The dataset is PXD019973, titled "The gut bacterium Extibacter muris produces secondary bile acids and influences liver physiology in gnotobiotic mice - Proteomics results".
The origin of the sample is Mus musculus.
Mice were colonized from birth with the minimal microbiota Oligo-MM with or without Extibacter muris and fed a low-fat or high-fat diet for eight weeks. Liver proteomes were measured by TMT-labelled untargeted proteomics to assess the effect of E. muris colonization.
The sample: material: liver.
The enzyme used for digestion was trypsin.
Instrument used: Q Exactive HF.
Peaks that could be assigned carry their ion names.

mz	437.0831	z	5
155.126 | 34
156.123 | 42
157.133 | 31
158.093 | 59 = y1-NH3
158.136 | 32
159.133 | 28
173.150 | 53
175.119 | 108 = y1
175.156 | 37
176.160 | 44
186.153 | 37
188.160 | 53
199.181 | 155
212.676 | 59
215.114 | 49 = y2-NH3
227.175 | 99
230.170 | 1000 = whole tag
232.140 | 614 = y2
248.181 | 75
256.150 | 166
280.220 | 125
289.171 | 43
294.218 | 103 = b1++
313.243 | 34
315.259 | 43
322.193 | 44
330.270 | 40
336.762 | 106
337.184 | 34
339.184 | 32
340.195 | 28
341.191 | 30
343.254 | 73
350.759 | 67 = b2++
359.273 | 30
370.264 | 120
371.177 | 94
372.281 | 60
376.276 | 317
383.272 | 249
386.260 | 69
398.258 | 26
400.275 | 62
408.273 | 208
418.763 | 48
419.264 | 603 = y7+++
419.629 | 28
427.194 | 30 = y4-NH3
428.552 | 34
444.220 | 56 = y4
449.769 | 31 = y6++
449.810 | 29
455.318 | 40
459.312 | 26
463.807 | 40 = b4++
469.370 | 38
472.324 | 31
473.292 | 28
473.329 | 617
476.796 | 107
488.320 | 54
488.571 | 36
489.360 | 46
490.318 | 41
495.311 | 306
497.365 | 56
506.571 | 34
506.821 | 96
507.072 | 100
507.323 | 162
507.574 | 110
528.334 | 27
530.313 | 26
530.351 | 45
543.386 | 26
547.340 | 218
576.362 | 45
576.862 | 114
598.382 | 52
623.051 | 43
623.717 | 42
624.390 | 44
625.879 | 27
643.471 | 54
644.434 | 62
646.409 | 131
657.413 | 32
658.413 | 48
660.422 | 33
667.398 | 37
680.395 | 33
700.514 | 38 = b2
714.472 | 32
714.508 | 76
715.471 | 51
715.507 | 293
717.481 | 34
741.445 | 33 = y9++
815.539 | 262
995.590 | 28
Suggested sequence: [TMT6plex]-K[TMT6plex]LPEK[TMT6plex]PK[TMT6plex]PN[Deamidated]GR - 99%
Molecular formula: C88[13C]16H177N21[15N]4O24 | Theoretical neutral mass: 2180.3816 Da | Precursor mass error: -1.2 ppm | Explained intensity: 29% | Bond coverage: 7 of 10 | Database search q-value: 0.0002 | Order not shown by the fragments: P3-E4, P6-K7, P8-N9